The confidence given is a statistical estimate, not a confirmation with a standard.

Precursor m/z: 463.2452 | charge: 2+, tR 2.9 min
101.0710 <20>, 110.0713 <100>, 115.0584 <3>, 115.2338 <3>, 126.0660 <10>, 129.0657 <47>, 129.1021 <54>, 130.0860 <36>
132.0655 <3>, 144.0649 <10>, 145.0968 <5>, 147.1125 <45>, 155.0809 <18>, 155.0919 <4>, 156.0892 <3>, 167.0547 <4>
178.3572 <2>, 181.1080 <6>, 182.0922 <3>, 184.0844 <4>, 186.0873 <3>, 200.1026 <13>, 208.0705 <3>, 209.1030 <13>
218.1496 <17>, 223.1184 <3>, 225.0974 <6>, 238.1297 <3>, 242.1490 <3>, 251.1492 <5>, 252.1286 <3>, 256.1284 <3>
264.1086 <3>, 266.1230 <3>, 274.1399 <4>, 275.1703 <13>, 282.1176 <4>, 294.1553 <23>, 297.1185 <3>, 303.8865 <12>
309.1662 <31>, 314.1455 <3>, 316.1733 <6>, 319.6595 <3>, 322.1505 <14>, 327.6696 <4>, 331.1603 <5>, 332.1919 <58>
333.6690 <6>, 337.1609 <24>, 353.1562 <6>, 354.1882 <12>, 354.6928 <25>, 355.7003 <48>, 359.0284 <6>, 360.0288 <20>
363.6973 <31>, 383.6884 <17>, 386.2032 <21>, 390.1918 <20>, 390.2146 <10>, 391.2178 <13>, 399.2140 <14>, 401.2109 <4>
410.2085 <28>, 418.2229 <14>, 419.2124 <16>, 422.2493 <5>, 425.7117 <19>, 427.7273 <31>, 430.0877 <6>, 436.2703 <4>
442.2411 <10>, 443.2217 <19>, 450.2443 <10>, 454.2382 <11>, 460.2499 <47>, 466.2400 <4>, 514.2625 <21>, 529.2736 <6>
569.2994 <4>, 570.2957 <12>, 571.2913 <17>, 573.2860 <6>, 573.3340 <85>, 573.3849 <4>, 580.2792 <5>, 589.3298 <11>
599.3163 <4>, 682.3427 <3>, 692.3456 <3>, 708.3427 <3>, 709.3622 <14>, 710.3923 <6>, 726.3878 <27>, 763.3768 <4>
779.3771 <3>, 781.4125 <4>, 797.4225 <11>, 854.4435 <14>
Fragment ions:
y1: 147.1125
y2: 218.1496
y3: 275.1703
y4: 332.1919
y5: 460.2499
y6: 573.3340
y7: 726.3878
y7^2+: 363.6973
y8: 797.4225
y8^2+: 399.2140
y9: 854.4435
y9^2+: 427.7273
b2: 129.0657
b3: 200.1026
b4: 353.1562
b5: 466.2400
b8: 708.3427
b9: 779.3771
b9^2+: 390.1918
y1-H2O: 129.1021
y1-NH3: 130.0860
y5-NH3: 443.2217
y7-NH3: 709.3622
y9-NH3^2+: 419.2124
b3-H2O: 182.0922
a2: 101.0710
prec-H2O^2+: 454.2382
internal QG: 186.0873
internal AH(+15.99): 225.0974
internal LQ: 242.1490
internal GAH(+15.99): 282.1176
internal QGGA: 314.1455
imm H: 110.0713
Likeliest peptide: AGAH(+15.99)LQGGAK
Certainty: leaning, 75%

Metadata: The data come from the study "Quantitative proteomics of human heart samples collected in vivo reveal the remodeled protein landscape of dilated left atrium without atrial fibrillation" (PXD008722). The sample was obtained from Homo sapiens. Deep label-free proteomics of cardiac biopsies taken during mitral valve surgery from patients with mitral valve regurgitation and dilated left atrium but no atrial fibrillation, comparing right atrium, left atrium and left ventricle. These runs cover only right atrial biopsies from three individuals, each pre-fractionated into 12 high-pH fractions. Sample conditions: material: right atrium biopsy; clinical group: mitral valve regurgitation; fraction: 8. Digestion enzyme: trypsin. Peptides were fragmented with HCD and the spectra were recorded on Q Exactive.